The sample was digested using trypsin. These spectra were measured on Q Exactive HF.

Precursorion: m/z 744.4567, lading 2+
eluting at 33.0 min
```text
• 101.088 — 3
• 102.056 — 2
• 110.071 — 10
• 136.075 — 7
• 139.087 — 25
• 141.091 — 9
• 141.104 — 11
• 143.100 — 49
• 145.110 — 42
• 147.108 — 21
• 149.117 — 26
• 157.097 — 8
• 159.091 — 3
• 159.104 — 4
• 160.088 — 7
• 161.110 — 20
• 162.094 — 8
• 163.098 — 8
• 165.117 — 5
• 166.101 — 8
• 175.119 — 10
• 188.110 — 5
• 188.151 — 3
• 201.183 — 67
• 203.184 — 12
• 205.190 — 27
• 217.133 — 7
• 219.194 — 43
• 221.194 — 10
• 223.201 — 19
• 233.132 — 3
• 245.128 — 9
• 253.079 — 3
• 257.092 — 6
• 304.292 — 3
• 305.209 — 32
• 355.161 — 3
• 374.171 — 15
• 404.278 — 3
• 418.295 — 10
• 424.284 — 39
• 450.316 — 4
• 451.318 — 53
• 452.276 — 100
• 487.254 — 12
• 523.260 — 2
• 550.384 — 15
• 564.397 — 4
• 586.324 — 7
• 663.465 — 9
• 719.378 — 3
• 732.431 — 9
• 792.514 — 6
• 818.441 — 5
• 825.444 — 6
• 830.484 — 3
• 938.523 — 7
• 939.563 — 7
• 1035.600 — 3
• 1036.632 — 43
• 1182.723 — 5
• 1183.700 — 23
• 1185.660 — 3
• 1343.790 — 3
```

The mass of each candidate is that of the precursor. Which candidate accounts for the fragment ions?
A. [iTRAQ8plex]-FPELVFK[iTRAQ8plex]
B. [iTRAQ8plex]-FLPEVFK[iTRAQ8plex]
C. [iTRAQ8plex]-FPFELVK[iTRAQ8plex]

Selected: C, [iTRAQ8plex]-FPFELVK[iTRAQ8plex]. Number of matched b and y ions: 3 for A, 3 for B and 8 for C.

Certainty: 98%
Fragment assignments: y1 at 451.318 | y2 at 550.384 | y3 at 663.465 | y4 at 792.514 | y6 at 1036.632 | b1 at 452.276 | b4 at 825.444 | b5 at 938.523 | a1 at 424.284 | internal PFE at 374.171 | internal PFEL at 487.254 | internal PFELV at 586.324 | Imm-E at 102.056 | whole tag at 305.209